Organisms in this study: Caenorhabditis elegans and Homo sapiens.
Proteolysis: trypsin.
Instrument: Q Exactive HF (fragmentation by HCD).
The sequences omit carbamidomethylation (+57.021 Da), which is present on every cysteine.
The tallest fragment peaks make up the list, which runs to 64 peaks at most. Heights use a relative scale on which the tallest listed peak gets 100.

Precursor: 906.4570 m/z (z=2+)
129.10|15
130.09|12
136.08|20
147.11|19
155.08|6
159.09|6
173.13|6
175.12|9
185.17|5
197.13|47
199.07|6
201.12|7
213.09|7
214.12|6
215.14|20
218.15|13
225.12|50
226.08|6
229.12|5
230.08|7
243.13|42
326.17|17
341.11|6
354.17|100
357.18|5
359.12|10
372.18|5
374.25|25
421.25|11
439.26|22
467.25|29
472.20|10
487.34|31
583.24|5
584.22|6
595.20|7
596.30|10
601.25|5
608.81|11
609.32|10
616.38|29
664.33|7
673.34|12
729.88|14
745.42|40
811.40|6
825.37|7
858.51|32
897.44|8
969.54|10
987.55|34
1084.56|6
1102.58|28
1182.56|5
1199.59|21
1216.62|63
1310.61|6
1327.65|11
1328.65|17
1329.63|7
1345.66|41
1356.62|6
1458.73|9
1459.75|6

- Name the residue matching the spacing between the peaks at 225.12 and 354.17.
  They sit 129.05 apart, and that matches glutamate (E) (residue mass 129.04).

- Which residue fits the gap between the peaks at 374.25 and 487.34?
  The spacing comes out at 113.09. That corresponds to leucine or isoleucine (L/I), residue mass 113.08.

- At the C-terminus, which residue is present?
  It is lysine (K).

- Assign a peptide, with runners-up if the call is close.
  [Gln->pyro-Glu]-QLELENDELEELRAK
Confidence: 99%
Alternatives: -

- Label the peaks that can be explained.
  b3 354.17; y10 1216.62; b2 225.12; a2 197.13; internal LE 243.13; y11 1345.66; y6 745.42; y8 987.55; y7 858.51; y4 487.34; b4 467.25; y5 616.38; y9 1102.58; y3 374.25; a4 439.26; y10-NH3 1199.59; internal LE-CO 215.14; y1 147.11; a3 326.17; y11-H2O M+1 1328.65; y1-H2O 129.10; y12 2+ 729.88; y2 218.15; y1-NH3 130.09; y11 2+ 673.34; y11-H2O 1327.65; y10 2+ 608.81; b5 596.30; internal LEND 472.20; internal END 359.12; y8-H2O 969.54; p-H2O 2+ 897.44; y11-H2O 2+ 664.33; b7 825.37; y2-NH3 201.12; internal ND 230.08; internal END-H2O 341.11; y9-H2O 1084.56; internal LEN 357.18; internal ELE 372.18

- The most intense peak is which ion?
  The m/z 354.17 peak is b3, meaning the first 3 residues (QLE), charge 1+.

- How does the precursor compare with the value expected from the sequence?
  Against the calculated m/z of 906.4547, the error is +2.5 ppm.

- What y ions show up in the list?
  y1, y2, y3, y4, y5, y6, y7, y8, y9, y10, y11 and y12.